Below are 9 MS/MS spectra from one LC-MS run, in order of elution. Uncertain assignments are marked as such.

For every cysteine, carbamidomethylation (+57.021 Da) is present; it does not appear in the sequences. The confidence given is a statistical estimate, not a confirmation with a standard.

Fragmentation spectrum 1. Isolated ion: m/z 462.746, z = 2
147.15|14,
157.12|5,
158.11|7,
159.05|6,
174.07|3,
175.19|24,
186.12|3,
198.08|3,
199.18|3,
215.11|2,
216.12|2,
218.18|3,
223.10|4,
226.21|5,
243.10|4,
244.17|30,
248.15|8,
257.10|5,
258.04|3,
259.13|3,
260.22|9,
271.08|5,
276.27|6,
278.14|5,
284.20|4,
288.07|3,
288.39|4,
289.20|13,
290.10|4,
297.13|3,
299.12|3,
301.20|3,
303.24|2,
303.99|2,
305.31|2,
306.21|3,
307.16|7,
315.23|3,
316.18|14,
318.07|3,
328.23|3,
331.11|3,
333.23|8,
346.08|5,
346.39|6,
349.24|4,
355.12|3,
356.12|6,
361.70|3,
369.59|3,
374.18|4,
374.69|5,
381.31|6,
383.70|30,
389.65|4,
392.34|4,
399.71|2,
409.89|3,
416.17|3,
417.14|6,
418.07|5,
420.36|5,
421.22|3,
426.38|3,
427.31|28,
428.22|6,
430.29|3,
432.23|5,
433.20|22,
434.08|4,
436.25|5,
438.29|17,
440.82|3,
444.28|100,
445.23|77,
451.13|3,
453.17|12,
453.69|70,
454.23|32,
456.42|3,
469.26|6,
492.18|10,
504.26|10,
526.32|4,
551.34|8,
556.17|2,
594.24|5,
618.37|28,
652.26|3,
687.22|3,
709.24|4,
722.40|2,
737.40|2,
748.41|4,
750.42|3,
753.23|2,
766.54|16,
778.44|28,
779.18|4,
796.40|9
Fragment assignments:
147.15	y1
284.20	y2
381.31	y3
438.29	y4
551.34	y5
766.54	y8
383.70	y8(2+)
427.31	y9(2+)
216.12	b3
374.18	b5
778.44	b9
748.41	y8-18
198.08	b3-18
469.26	b6-18
526.32	b7-18
453.69	prec-18(2+)
Interpretation: ASGGTLGPHK (confident, 99%)
From protein: EF-hand domain-containing protein (AB1Y20_005069, A0AB34J298)

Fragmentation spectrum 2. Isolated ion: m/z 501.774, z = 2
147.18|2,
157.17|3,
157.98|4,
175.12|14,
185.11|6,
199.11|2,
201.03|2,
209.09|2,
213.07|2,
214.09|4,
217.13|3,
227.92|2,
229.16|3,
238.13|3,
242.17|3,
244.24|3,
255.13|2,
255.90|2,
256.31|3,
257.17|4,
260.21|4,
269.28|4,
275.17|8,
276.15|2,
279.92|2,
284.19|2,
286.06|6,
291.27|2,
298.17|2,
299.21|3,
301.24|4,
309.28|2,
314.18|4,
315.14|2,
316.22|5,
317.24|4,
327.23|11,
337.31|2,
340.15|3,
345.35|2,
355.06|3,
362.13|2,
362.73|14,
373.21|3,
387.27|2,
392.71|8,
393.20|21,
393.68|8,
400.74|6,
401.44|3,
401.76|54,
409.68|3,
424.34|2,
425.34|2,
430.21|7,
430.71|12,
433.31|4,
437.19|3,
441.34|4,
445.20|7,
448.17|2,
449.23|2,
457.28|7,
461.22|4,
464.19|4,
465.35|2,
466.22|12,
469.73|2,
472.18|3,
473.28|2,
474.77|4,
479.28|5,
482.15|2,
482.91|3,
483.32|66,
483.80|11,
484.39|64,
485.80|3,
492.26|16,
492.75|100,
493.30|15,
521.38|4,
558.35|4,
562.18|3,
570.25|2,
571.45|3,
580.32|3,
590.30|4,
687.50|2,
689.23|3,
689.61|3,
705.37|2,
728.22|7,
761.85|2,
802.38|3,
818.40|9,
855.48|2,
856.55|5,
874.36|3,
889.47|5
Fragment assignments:
147.18	y1
275.17	y2
461.22	y4
590.30	y5
818.40	y7
889.47	y8
185.11	b2
314.18	b3
856.55	b8
157.17	a2
286.06	a3
492.75	prec-18(2+)
Interpretation: IAEVEGEKK (leaning, 80%) or DLSELQGLK (doubtful, 15%)

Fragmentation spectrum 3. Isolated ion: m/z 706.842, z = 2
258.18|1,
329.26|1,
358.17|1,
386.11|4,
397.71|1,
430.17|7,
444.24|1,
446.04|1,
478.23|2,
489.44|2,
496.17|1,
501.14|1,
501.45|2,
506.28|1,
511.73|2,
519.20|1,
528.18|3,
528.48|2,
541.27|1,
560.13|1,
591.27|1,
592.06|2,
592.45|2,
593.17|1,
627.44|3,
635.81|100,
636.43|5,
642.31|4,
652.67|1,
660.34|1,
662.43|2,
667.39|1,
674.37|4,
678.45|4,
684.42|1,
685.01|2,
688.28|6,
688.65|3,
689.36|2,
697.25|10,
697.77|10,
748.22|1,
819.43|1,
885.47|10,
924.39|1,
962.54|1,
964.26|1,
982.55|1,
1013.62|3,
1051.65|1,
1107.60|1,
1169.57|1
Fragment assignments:
885.47	y9
1013.62	y10
635.81	y12(2+)
528.18	b5
678.45	b7-18
697.77	prec-18(2+)
Interpretation: AAPCQPAIDASSPK (fairly confident, 90%)
From protein: LamG-like jellyroll fold domain-containing protein (AB1Y20_022121, A0AB34JEY6)

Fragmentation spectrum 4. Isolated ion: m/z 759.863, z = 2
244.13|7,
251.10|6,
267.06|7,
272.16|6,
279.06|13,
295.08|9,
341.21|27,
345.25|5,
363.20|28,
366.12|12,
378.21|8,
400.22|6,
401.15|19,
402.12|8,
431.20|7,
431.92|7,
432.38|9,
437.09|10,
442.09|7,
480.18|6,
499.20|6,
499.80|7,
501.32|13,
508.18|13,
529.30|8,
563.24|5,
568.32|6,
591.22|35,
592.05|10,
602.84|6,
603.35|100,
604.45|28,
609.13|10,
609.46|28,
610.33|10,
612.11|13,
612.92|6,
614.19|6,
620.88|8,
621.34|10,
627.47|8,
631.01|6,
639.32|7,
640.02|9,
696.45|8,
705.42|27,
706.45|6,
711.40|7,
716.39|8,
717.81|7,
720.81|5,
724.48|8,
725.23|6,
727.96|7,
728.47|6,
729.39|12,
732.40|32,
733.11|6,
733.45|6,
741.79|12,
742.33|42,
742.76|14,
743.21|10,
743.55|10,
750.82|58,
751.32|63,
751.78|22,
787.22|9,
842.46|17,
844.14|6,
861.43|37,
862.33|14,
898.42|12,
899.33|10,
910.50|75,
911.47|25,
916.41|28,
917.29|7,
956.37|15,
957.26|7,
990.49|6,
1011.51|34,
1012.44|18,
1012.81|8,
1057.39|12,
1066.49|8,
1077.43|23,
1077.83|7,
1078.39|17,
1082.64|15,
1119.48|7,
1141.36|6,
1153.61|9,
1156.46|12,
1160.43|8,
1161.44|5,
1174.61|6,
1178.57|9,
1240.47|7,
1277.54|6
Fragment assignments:
244.13	y2
341.21	y3
442.09	y4
499.20	y5
614.19	y6
742.33	y8
910.50	y10
1011.51	y11
1082.64	y12
1153.61	y13
295.08	b2
366.12	b3
437.09	b4
508.18	b5
609.46	b6
1077.43	b12
1178.57	b13
724.48	y8-18
591.22	b6-18
1160.43	b13-18
267.06	a2
480.18	a5
751.32	prec-18(2+)
592.05	b6-18 13C
610.33	b6 13C
911.47	y10 13C
1012.44	y11 13C
1161.44	b13-18 13C
Interpretation: YMAAATPAGADGTPPK (confident, 99%)
From protein: xanthine dehydrogenase (AB1Y20_010508, A0AB34ISG0)

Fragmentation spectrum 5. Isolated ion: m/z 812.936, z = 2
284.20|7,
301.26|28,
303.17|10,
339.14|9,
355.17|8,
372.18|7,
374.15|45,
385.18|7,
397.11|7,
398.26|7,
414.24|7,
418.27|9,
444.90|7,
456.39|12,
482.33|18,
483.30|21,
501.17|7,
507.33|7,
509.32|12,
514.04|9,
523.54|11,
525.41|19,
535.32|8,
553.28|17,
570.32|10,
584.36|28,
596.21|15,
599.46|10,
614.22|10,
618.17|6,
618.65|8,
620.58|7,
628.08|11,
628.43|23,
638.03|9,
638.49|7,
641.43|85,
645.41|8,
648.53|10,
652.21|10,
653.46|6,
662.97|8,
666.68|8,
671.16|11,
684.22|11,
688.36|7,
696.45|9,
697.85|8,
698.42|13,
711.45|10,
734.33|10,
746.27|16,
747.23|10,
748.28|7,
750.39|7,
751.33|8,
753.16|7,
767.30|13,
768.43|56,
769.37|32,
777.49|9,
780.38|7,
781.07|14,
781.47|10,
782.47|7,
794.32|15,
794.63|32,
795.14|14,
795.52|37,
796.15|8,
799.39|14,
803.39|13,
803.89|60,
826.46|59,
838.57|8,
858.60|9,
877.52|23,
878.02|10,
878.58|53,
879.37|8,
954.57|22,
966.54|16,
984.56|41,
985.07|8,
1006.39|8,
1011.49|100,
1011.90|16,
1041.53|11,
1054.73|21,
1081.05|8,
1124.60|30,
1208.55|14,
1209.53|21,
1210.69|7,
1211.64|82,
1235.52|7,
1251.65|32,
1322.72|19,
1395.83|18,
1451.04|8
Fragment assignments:
303.17	y2
374.15	y3
584.36	y5
641.43	y6
826.46	y8
954.57	y9
1011.49	y10
1124.60	y11
1211.64	y12
662.97	y13(2+)
1395.83	y14
698.42	y14(2+)
301.26	b3
414.24	b4
501.17	b5
614.22	b6
799.39	b8
984.56	b10
1041.53	b11
1251.65	b13
1322.72	b14
284.20	b3-17
397.11	b4-17
483.30	b5-18
781.47	b8-18
838.57	b9-18
966.54	b10-18
803.89	prec-18(2+)
Interpretation: TQAISLGQGQGPIAQR (confident, 99%)
From protein: Uncharacterized protein (AB1Y20_003683, A0AB34J5F6)

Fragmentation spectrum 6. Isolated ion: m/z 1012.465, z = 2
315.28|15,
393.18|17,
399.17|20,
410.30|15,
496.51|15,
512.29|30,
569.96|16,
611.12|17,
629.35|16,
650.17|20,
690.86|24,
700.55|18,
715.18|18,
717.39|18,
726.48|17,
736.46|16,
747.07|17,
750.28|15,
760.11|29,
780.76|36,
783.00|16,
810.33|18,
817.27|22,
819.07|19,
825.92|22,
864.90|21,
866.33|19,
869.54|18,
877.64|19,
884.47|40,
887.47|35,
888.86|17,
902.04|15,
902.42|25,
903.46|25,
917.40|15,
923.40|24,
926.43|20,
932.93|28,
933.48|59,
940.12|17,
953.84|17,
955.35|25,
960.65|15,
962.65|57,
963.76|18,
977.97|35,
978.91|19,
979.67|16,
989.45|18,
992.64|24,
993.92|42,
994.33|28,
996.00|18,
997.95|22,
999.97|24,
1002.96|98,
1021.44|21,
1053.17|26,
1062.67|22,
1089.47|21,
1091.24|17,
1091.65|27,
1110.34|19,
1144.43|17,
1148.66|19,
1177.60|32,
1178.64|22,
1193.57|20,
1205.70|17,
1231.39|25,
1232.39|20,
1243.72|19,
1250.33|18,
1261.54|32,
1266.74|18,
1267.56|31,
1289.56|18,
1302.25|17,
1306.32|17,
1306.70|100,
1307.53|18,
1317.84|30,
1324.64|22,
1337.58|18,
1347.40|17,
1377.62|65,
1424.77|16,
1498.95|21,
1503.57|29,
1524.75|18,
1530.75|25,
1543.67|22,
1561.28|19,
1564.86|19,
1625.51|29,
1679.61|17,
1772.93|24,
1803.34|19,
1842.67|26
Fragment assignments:
717.39	y6
933.48	y8
1062.67	y9
1177.60	y10
1306.70	y11
1377.62	y12
1524.75	y13
399.17	b4
962.65	b9
1091.65	b10
1679.61	b15
629.35	b6-18
700.55	b7-18 or y6-17
1289.56	b12-18 or y11-17
963.76	b9 13C
Interpretation: VVAETFAEDESEDQEVVK (confident, 99%)
From protein: ubiquitinyl hydrolase 1 (AB1Y20_007714, A0AB34IVU8)

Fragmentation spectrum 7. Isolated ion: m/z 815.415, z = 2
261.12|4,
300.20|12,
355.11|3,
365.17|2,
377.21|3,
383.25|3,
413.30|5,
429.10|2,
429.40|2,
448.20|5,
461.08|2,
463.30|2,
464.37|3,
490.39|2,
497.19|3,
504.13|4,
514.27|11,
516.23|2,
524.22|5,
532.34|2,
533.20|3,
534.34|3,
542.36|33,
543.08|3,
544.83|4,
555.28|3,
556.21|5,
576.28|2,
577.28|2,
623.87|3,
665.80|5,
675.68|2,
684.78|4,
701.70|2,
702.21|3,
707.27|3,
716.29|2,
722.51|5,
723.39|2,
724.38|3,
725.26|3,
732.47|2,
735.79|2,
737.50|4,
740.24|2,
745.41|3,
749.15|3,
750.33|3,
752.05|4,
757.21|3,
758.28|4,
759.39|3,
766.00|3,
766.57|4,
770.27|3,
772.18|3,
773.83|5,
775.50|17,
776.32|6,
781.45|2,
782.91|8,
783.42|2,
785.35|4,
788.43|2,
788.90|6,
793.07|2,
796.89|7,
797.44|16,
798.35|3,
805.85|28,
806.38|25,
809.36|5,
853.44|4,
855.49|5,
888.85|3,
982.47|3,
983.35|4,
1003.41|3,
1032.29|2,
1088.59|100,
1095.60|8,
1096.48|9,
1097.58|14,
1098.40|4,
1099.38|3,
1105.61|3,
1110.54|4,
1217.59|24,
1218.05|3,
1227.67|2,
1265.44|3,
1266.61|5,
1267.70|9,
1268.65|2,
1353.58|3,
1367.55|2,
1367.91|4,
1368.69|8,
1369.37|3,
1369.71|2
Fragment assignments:
377.21	y3
464.37	y4
775.50	y7
1088.59	y10
1217.59	y11
300.20	b3
413.30	b4
542.36	b5
855.49	b8
514.27	a5
806.38	prec-18(2+)
776.32	y7 13C
Interpretation: DALLEPSEPLTSTTR (confident, 99%)
From protein: KIF-binding protein (AB1Y20_001804, A0AB34K8V5)

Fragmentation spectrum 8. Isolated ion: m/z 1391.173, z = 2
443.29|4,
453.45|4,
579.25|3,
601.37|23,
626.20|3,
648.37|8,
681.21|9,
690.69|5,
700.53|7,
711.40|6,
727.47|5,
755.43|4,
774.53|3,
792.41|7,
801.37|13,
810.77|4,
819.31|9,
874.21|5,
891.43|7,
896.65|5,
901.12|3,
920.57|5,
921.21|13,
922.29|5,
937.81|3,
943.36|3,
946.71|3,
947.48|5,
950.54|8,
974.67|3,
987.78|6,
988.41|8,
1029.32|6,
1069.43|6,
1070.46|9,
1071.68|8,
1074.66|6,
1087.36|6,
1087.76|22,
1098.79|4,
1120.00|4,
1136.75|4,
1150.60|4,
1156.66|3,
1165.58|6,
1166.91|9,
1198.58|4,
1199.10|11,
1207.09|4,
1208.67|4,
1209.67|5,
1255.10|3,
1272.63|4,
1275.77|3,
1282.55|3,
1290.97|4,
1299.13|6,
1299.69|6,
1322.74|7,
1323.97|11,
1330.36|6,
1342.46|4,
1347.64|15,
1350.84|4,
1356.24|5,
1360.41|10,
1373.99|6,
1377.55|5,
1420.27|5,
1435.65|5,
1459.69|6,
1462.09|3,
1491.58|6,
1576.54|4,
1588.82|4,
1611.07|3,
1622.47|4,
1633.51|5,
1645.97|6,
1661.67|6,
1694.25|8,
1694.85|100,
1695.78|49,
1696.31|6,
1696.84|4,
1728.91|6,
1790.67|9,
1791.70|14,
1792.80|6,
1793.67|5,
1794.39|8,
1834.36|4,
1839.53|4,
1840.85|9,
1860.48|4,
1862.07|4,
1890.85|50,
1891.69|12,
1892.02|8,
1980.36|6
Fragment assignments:
601.37	y6
700.53	y7
801.37	y8
1074.66	y11
1322.74	y13
1694.85	y16
1890.85	y18
1198.58	y22(2+)
648.37	b6
891.43	b8
988.41	b9
1087.76	b10
1299.69	b12
1459.69	b13
1069.43	b10-18
1070.46	b10-17
1282.55	b12-17
1588.82	b14-18
1156.66	a11
1695.78	y16 13C
1891.69	y18 13C
Interpretation: VSAQYVDQPVPDCFTSSVTVQGGALR (fairly confident, 90%)
From protein: Uncharacterized protein (AB1Y20_003823, A0AB34J6A3)

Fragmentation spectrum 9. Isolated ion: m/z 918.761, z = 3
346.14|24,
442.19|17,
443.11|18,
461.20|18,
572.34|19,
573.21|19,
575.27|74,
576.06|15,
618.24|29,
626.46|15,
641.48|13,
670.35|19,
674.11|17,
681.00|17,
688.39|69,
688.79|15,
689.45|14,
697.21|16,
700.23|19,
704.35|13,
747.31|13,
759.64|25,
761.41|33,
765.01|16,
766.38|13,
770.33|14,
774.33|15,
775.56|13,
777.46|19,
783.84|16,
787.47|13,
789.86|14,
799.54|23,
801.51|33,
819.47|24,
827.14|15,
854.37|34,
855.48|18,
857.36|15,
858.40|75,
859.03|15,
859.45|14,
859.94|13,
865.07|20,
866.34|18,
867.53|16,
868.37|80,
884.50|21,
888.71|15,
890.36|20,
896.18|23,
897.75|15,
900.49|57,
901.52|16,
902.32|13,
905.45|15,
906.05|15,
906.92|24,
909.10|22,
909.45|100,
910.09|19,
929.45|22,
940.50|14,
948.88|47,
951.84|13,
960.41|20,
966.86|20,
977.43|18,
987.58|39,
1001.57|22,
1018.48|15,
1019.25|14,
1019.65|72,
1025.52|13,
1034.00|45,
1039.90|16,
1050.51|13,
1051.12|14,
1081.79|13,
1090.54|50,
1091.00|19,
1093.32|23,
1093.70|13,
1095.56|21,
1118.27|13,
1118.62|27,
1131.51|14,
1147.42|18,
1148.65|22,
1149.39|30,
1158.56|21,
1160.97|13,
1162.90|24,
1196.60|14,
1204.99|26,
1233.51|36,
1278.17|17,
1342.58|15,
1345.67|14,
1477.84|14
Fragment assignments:
346.14	y3
461.20	y4
575.27	y5
688.39	y6
801.51	y7
858.40	y8
987.58	y9
1118.62	y10
1233.51	y11
868.37	y15(2+)
819.47	b8
1019.65	b10
761.41	b14(2+)
884.50	b16(2+)
948.88	b17(2+)
977.43	b18(2+)
1034.00	b19(2+)
1090.54	b20(2+)
1204.99	b22(2+)
670.35	y6-18
900.49	b9-18
1001.57	b10-18
901.52	b9-18 13C
Interpretation: VAMVHPIAVTPCNMDMEGLINDGNR (fairly confident, 90%)
From protein: Coatomer subunit gamma (AB1Y20_008390, A0AB34IQC3)

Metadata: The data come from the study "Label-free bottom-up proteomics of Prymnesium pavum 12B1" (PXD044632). The biological material was derived from Prymnesium parvum. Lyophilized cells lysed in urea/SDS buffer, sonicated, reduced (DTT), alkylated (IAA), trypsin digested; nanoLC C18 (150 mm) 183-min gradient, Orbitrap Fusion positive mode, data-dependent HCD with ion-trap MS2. Sample details: strain: 12B1; material: lyophilized cell pellet; extract: tryptic peptides (urea/SDS lysate). Cleaved with trypsin. These are CID spectra acquired on Orbitrap Fusion. Expect fragment mass errors of up to 0.5 m/z.